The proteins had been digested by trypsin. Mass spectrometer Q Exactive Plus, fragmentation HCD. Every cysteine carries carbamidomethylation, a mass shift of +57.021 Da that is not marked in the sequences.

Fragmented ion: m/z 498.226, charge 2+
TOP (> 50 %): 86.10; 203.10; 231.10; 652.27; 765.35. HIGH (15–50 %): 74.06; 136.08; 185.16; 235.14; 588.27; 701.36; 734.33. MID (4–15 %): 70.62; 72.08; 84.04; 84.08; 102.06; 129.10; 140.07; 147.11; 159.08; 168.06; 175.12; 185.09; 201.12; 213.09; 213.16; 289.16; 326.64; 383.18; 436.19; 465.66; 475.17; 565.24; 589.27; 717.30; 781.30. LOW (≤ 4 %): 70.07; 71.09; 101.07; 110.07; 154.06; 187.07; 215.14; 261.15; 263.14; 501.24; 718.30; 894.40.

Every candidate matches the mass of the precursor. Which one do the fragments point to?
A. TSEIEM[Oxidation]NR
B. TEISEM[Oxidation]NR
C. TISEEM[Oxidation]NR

B, i.e. TEISEM[Oxidation]NR. Matched b and y ions: 5 for A, 10 for B and 7 for C.

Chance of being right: 99%
Peak assignments: 231.10 = b2 | 203.10 = a2 | 652.27 = y5 | 86.10 = imm. L/I | 765.35 = y6 | 701.36 = y6-CH4SO | 588.27 = y5-CH4SO | 74.06 = a1 | 565.24 = y4 | 102.06 = imm. E | 436.19 = y3 | 84.04 = imm. E-H2O | 201.12 = internal IS | 213.09 = b2-H2O | 383.18 = y6++ | 175.12 = y1 | 326.64 = y5++ | 289.16 = y2 | 501.24 = y4-CH4SO | 894.40 = y7